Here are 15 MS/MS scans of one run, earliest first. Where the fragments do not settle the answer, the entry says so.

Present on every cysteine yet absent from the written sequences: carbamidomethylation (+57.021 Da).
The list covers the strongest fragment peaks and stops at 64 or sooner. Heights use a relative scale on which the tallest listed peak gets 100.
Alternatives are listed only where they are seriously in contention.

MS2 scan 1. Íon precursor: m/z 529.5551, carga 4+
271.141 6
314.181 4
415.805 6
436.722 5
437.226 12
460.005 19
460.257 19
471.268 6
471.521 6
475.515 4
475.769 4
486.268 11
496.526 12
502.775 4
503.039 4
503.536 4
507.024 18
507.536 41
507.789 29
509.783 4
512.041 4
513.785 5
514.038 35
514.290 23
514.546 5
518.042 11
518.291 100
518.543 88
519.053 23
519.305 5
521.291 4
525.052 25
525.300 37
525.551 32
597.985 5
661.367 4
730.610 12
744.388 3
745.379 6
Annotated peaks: none made
Suggested sequence: unknown

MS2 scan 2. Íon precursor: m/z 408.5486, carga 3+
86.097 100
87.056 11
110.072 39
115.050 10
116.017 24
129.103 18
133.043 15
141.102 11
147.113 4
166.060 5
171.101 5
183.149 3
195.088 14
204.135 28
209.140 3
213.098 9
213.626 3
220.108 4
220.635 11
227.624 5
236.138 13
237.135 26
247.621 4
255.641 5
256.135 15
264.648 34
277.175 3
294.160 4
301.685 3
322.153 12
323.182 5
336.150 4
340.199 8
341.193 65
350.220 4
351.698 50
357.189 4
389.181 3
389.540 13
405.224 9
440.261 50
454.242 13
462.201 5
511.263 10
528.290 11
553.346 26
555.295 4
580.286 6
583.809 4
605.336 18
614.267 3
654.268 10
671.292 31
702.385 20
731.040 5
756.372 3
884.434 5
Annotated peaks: none made
Suggested sequence: unknown

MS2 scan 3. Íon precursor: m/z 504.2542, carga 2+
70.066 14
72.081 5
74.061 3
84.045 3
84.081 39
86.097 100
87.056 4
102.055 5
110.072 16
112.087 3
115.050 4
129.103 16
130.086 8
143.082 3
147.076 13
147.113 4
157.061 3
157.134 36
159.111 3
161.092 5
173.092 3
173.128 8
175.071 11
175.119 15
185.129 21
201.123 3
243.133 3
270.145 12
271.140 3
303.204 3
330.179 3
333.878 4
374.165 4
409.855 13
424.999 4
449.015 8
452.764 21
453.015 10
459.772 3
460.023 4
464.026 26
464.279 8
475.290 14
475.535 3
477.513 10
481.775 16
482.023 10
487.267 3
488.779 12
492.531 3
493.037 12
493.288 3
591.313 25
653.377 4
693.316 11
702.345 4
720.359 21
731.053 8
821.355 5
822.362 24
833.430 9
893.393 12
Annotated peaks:
| m/z | ion |
|---|---|
| 84.045 | immonium E-H2O |
| 84.081 | immonium K-NH3 |
| 86.097 | immonium L/I |
| 102.055 | immonium E |
| 129.103 | y1-H2O |
| 130.086 | y1-NH3 |
| 147.076 | a2 |
| 147.113 | y1 |
| 157.061 | b2-H2O |
| 175.071 | b2 |
| 270.145 | b3-H2O |
| 591.313 | y4 |
| 702.345 | y5-H2O |
| 720.359 | y5 |
| 833.430 | y6 |
Suggested sequence: SSLESK[GG]DK
Confidence: 75%
Alternative assignments: n/a

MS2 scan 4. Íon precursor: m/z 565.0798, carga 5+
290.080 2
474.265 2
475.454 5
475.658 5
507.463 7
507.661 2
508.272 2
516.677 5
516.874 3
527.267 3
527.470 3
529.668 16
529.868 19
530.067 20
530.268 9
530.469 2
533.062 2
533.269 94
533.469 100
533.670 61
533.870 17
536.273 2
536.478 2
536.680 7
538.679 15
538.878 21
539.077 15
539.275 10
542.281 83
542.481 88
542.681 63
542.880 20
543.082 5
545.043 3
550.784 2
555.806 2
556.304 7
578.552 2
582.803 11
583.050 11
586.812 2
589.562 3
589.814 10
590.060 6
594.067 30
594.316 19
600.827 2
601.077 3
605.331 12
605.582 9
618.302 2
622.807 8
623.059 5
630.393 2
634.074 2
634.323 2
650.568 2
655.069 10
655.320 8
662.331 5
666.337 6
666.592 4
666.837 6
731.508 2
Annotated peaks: none made
Suggested sequence: unidentified

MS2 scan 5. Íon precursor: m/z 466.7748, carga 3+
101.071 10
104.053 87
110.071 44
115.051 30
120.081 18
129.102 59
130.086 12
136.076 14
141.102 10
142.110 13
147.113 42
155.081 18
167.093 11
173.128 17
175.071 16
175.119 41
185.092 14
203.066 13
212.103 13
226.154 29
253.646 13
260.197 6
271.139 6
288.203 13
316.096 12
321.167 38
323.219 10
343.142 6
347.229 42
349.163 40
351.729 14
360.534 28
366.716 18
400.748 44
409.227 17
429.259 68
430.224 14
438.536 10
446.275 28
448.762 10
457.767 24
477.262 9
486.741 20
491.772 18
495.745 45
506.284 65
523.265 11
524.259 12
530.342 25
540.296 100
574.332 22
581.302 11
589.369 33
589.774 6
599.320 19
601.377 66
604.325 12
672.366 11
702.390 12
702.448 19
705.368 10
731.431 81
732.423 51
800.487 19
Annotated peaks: none made
Suggested sequence: not identified

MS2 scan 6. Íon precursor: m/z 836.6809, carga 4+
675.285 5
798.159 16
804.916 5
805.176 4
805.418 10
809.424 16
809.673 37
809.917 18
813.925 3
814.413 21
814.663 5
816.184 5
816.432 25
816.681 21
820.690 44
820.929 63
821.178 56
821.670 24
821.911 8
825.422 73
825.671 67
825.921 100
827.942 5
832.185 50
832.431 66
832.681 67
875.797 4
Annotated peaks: none made
Suggested sequence: unassigned

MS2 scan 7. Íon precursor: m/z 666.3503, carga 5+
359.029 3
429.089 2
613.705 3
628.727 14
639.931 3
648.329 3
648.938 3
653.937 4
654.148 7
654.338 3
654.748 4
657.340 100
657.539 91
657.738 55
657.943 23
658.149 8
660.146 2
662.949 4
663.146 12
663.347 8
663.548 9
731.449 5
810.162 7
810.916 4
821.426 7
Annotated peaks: none made
Suggested sequence: no reliable match

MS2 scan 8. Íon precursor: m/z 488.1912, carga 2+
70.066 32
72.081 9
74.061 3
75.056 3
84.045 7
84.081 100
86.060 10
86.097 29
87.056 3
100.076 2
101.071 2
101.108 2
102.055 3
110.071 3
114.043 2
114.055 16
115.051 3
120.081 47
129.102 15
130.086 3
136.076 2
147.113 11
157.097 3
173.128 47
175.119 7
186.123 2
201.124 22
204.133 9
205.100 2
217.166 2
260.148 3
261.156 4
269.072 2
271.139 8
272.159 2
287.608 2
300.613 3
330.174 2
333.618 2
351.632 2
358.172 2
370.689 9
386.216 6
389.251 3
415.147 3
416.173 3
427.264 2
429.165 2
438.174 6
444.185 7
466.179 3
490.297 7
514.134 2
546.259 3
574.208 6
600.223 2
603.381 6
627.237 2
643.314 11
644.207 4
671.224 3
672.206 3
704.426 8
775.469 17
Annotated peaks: none made
Suggested sequence: not identified

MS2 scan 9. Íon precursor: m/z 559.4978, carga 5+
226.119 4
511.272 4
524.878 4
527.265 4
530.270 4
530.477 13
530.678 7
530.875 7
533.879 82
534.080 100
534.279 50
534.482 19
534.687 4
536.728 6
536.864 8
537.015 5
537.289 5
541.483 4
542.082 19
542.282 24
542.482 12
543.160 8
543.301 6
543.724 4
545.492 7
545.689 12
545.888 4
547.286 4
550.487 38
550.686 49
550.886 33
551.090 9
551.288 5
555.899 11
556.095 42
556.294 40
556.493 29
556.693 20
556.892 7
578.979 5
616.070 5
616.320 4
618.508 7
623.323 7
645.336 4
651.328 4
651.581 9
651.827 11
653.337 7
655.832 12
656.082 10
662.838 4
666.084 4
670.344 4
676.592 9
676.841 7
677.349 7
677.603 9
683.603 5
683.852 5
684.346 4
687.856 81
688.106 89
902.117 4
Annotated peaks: none made
Suggested sequence: unknown

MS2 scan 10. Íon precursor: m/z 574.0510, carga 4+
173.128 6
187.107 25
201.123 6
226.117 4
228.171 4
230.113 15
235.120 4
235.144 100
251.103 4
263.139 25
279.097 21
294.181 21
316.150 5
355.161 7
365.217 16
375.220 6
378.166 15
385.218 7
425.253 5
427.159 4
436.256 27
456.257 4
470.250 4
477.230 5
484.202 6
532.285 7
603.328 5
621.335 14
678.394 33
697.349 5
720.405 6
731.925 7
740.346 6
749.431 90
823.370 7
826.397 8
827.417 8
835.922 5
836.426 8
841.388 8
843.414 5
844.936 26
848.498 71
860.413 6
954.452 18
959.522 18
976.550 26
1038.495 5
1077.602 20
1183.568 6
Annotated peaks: none made
Suggested sequence: no confident match

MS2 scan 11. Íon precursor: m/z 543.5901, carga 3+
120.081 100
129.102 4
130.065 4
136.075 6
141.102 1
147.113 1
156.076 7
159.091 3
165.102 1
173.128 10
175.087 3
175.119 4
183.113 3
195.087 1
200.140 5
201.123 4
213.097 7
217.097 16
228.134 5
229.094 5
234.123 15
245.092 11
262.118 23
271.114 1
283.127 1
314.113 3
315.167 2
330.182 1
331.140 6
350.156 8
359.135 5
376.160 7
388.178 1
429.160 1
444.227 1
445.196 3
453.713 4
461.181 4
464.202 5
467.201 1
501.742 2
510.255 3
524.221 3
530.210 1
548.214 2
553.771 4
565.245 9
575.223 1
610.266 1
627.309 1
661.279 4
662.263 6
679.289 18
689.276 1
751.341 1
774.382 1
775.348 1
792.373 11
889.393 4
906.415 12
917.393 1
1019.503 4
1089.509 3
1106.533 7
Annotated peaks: none made
Suggested sequence: not identified

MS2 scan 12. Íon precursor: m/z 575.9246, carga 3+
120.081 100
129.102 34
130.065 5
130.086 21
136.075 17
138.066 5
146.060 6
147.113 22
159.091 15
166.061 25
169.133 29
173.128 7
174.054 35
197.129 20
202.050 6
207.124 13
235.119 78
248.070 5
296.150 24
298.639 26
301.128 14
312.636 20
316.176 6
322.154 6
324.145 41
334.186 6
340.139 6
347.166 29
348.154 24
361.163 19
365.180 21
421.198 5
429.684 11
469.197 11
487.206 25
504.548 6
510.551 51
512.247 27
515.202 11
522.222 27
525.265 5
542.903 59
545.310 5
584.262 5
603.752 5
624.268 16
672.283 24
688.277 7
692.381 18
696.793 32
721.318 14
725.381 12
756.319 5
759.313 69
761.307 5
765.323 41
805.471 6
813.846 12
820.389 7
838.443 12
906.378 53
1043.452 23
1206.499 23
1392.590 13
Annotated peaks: none made
Suggested sequence: no reliable match

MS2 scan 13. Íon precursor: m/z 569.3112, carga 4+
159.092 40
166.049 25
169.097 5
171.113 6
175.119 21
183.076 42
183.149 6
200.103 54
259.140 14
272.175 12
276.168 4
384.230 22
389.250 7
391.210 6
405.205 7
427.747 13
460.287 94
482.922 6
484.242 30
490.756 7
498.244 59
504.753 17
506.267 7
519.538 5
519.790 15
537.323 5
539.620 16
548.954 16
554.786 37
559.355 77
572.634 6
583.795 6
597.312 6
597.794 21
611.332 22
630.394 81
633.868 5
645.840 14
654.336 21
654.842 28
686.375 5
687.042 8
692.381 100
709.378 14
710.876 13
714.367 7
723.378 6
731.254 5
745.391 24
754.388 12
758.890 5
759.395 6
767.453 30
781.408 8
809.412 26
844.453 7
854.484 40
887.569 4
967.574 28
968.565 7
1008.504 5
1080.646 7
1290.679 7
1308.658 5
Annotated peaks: none made
Suggested sequence: no confident match

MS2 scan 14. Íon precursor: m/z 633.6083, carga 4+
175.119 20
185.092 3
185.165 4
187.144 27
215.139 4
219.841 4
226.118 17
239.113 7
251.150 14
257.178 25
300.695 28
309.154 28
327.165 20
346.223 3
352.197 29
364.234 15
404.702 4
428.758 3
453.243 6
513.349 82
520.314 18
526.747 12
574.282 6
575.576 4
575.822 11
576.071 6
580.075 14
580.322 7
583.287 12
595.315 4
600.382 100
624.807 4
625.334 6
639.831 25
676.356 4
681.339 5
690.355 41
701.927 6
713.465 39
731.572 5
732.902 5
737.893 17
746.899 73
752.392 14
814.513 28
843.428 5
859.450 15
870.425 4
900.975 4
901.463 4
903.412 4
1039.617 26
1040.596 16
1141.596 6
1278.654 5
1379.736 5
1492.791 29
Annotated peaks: none made
Suggested sequence: no confident match

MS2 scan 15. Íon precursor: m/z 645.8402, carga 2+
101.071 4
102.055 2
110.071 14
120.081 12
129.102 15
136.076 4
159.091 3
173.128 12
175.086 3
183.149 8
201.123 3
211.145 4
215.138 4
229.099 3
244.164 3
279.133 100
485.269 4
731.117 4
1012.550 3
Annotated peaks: none made
Suggested sequence: none found

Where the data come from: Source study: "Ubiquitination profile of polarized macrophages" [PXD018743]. The biological source of the sample is Mus musculus. Urea lysis, DTT reduction, iodoacetamide alkylation, trypsin digestion, C18 desalting, K-ε-GG antibody enrichment (PTMScan); nanoLC on 30 cm C18 column, Q Exactive Plus data-dependent top 10, positive mode. Sample conditions: material: macrophages; treatment: vehicle (PBS); extract: K-ε-GG ubiquitin remnant peptide enrichment. Cleavage enzyme: trypsin. Which fragmentation method? HCD.